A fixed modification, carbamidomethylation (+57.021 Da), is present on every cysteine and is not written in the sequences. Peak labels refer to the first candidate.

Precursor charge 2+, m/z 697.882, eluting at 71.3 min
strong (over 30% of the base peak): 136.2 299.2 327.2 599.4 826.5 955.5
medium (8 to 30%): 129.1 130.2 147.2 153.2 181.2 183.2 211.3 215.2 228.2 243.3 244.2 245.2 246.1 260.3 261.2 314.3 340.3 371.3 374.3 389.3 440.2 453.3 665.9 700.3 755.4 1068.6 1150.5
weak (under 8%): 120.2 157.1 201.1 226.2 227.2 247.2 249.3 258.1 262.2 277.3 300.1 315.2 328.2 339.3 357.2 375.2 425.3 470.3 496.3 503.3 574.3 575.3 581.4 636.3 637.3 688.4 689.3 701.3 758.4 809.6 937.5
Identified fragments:
- y1, 147.2
- y2, 260.3
- y3, 389.3
- y5, 599.4
- y7, 755.4
- y8, 826.5
- y9, 955.5
- y10, 1068.6
- b2, 327.2
- b3, 440.2
- y1-H2O, 129.1
- y2-NH3, 243.3
- y3-H2O, 371.3
- y5-H2O, 581.4
- y8-NH3, 809.6
- y9-H2O, 937.5
- a2, 299.2
Call: YYLEAGVPIEIK, probability 0.99
Molecular formula: C67H103N13O19
Theoretical neutral mass: 1393.7493 Da
Matched intensity: 51%
Precursor neutral mass: 1393.749 Da

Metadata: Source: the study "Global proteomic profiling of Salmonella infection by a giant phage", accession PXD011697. Taxonomy: Salmonella phage SPN3US. Sample conditions: material: cells; medium: M9CA medium with glucose. Digested with trypsin. Note that the instrument was Orbitrap Fusion Lumos. MS2 resolution: low (0.5 m/z tolerance).